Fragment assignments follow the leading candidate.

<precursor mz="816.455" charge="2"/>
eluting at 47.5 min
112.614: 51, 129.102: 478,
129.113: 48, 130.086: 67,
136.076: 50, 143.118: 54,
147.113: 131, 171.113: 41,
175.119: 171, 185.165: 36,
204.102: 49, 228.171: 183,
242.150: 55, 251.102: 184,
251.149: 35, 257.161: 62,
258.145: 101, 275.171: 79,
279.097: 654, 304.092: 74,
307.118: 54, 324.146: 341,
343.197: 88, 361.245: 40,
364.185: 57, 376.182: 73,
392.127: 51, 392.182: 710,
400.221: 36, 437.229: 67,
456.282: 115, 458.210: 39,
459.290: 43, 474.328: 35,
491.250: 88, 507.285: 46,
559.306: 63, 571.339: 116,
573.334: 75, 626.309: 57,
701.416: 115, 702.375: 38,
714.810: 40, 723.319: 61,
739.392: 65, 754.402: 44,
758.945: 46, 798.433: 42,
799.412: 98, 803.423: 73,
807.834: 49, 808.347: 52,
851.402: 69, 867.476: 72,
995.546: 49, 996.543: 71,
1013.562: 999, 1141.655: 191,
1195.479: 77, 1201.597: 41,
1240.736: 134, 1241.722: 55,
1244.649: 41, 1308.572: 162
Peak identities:
y1 147.113
y2 275.171
y4 459.290
y5 573.334
y6 702.375
y7 803.423
y9 1013.562
y9²⁺ 507.285
y10 1141.655
y10²⁺ 571.339
y11 1240.736
y13²⁺ 758.945
b2 279.097
b3 392.182
b4 491.250
b11 1244.649
y1-H2O 129.102
y1-NH3 130.086
y2-H2O 257.161
y2-NH3 258.145
y9-H2O 995.546
y9-NH3 996.543
a2 251.102
a3 364.185
VK internal 228.171
LQ internal 242.150
Imm-Y 136.076
Putative peptide: DYIVKPLTENALQK - 0.99
Modifications: none
Calculated mass: 1630.8930 Da
Matched intensity: 64%
Bonds covered: 12 of 13
Measured neutral mass: 1630.895 Da

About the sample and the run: The biological material was derived from Maribacter sp. MAR_2009_72. Experimental condition: strain: MAR_2009_72 (DSM 29384); material: cells; medium: HaHa_100V with 0.3 g/L casamino acids; treatment: galactose; dose: 2 g/L; time: harvest at OD600 0.25. The digestion used trypsin. Precursors were fragmented using HCD; instrument: Q Exactive HF.